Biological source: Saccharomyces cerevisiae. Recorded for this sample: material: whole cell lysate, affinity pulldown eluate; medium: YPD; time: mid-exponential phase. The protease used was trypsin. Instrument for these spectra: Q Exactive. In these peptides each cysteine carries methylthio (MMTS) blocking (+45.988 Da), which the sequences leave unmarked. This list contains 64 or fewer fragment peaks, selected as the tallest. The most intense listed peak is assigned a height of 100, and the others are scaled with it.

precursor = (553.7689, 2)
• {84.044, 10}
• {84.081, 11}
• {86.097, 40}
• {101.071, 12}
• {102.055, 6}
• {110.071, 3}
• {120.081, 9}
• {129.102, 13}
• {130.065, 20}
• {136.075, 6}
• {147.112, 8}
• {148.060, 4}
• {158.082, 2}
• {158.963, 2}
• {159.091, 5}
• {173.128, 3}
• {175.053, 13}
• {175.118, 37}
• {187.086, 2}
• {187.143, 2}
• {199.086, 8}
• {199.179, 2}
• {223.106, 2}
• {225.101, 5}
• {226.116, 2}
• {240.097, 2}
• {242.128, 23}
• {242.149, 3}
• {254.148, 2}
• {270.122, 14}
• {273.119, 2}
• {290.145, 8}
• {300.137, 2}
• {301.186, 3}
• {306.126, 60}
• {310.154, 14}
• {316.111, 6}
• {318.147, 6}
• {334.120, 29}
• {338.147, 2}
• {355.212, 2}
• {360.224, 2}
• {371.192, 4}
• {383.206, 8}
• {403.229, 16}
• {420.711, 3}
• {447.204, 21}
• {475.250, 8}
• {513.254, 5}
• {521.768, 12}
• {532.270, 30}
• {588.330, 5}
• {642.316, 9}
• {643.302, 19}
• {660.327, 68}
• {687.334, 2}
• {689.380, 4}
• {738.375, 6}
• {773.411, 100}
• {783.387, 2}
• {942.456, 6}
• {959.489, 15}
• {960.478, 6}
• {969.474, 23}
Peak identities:
ion	m/z
y1	175.118
y2	290.145
y3	403.229
y4	532.270
y5	660.327
y6	773.411
y7	959.489
b2	334.120
b3	447.204
y2-NH3	273.119
y5-H2O	642.316
y5-NH3	643.302
y7-NH3	942.456
b2-CH4SO	270.122
b2-H2O	316.111
b3-CH4SO	383.206
a2	306.126
parent-CH4SO^2	521.768
internal-LQ	242.149
internal-LQE	371.192
immonium E-H2O	84.044
immonium L/I	86.097
immonium Q	101.071
immonium E	102.055
immonium W	159.091
First choice: M(ox)WLQEIDR
ID confidence: confident
Modifications: oxidation on M1; Formula: C48H75N13O15S; Theoretical neutral mass: 1105.5226 Da; Error: +0.6 ppm; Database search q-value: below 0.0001; From protein: GTP-binding protein YPT1 (YPT1, P01123); Position in protein: 101-108; Protein's organism: Saccharomyces cerevisiae; Observed mass: 1105.523 Da